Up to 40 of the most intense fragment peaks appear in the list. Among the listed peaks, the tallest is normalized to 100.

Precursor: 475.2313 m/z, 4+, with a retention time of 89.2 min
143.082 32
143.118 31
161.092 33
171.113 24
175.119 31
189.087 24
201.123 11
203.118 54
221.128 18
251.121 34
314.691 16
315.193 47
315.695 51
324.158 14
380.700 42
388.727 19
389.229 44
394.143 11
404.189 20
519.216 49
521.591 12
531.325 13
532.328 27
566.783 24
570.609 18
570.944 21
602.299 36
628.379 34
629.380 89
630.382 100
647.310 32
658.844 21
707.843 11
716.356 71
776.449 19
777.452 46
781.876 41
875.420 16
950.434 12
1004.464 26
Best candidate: STFMDLAKEDIKDNDR
Conf.: 99%
Modifications: none | Chemical formula: C79H128N22O30S | Share of listed intensity explained: 43% | Cleavages seen: 13 of 15 | From protein: Cytosolic carboxypeptidase 1 (AGTPBP1, Q9UPW5) | Position in protein: 492-507
Assigned peaks:
143.082 32 (?)
143.118 31 (?)
161.092 33 (a2)
171.113 24 (?)
175.119 31 (y1)
189.087 24 (b2)
201.123 11 (?)
203.118 54 (?)
221.128 18 (?)
251.121 34 (?)
314.691 16 (?)
315.193 47 (?)
315.695 51 (?)
324.158 14 (y5++)
380.700 42 (y6++)
388.727 19 (?)
389.229 44 (?)
394.143 11 (int FMD)
404.189 20 (y3)
519.216 49 (y4)
521.591 12 (y13+++)
531.325 13 (?)
532.328 27 (?)
566.783 24 (y9++)
570.609 18 (y14+++)
570.944 21 (y14+++ M+1)
602.299 36 (y10++)
628.379 34 (?)
629.380 89 (?)
630.382 100 (?)
647.310 32 (y5)
658.844 21 (y11++)
707.843 11 (y12-NH3++)
716.356 71 (y12++)
776.449 19 (?)
777.452 46 (?)
781.876 41 (y13++)
875.420 16 (y7)
950.434 12 (?)
1004.464 26 (y8)

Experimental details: The sample was taken from Homo sapiens. Sample conditions: strain: HEK293T; material: cells. Digestion enzyme: trypsin. Fragmentation | HCD.